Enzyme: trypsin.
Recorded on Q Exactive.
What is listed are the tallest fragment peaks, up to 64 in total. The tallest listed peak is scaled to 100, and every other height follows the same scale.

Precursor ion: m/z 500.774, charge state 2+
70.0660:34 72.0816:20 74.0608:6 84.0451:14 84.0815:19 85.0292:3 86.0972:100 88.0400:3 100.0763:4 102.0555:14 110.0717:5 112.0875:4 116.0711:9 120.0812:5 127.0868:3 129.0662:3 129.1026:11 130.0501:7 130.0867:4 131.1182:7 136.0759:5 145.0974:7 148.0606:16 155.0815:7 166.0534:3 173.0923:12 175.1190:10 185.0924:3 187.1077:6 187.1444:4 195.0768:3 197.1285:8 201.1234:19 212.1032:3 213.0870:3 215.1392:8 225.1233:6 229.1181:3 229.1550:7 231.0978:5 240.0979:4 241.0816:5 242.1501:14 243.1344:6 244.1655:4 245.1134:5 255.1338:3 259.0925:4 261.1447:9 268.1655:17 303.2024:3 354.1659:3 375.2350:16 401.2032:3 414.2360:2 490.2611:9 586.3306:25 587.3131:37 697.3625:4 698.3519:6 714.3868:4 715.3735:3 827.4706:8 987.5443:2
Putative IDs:
1) ATLQPN[+0.9840]SLR (0.99)
Molecular formula: C42H73N13O15
Calculated monoisotopic mass: 999.5349 Da
Explained intensity: 57%
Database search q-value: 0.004
Neutral mass: 999.533 Da
Peak identities:
70.0660 34 Imm-P
72.0816 20 ?
74.0608 6 Imm-T
84.0451 14 Imm-Q-17
84.0815 19 ?
85.0292 3 ?
86.0972 100 Imm-L/I
88.0400 3 ?
100.0763 4 ?
102.0555 14 ?
110.0717 5 ?
112.0875 4 Imm-R-17
116.0711 9 ?
120.0812 5 ?
127.0868 3 ?
129.0662 3 ?
129.1026 11 ?
130.0501 7 ?
130.0867 4 ?
131.1182 7 ?
136.0759 5 ?
145.0974 7 a2
148.0606 16 ?
155.0815 7 b2-18
166.0534 3 ?
173.0923 12 b2
175.1190 10 y1
185.0924 3 int. PN[+0.9840]-28
187.1077 6 ?
187.1444 4 int. TL-28
195.0768 3 ?
197.1285 8 int. TL-18
201.1234 19 int. SL
212.1032 3 ?
213.0870 3 int. PN[+0.9840]
215.1392 8 int. TL
225.1233 6 ?
229.1181 3 ?
229.1550 7 ?
231.0978 5 ?
240.0979 4 ?
241.0816 5 ?
242.1501 14 int. LQ
243.1344 6 ?
244.1655 4 ?
245.1134 5 ?
255.1338 3 ?
259.0925 4 ?
261.1447 9 ?
268.1655 17 b3-18
303.2024 3 ?
354.1659 3 ?
375.2350 16 y3
401.2032 3 ?
414.2360 2 b4
490.2611 9 y4
586.3306 25 ?
587.3131 37 y5
697.3625 4 y6-18
698.3519 6 y6-17
714.3868 4 ?
715.3735 3 y6
827.4706 8 ?
987.5443 2 ?